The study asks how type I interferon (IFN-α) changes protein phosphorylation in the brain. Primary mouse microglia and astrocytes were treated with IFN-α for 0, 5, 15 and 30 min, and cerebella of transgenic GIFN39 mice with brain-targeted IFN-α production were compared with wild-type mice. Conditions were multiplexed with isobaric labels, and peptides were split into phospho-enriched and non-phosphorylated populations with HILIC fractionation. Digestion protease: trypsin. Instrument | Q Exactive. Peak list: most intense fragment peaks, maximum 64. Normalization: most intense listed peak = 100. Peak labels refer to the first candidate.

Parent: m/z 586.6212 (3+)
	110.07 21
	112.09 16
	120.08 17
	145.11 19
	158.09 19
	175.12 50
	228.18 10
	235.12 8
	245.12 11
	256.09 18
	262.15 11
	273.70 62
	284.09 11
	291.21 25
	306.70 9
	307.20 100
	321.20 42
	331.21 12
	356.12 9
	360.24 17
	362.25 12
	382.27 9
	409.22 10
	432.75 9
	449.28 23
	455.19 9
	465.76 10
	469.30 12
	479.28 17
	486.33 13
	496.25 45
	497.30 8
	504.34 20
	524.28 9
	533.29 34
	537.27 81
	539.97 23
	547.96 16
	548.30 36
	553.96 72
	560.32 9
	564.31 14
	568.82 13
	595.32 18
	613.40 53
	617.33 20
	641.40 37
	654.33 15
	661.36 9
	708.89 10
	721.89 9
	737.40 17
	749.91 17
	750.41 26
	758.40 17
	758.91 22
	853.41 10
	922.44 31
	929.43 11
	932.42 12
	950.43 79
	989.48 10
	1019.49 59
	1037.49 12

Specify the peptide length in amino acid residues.
Its length is 13 residues.

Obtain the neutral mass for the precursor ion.
The m/z less the proton mass (1.00728), all multiplied by 3, is 1756.842 Da.

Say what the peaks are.
175.12 is y1 +R, 262.15 is y2 +S, 409.22 is y3 +F, 496.25 is y4 +S, 595.32 is y5 +V, 853.41 is y8 +GSN, 504.34 is b2 +(+144.10)-SK(+144.10), 641.40 is b3 +H, 321.20 is b3^2+, 158.09 is y1-NH3, 245.12 is y2-NH3, 922.44 is y9-H3PO4, 1019.49 is y10-H3PO4, 486.33 is b2-H2O, 432.75 is b6-H3PO4^2+, 533.29 is b8-H3PO4^2+, 613.40 is a3, 553.96 is precursor-H3PO4^3+, 110.07 is Imm-H, 112.09 is Imm-R-NH3, 120.08 is Imm-F, 145.11 is whole tag

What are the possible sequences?
(+144.10)-SK(+144.10)HPS(+79.97)GSNVSFSR
Probability: 0.95

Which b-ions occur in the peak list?
b2 and b3.

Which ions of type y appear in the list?
y1, y2, y3, y4, y5 and y8.

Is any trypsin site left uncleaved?
1 in total, after K2.

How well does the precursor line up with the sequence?
Expected m/z 586.6240; deviation -4.8 ppm.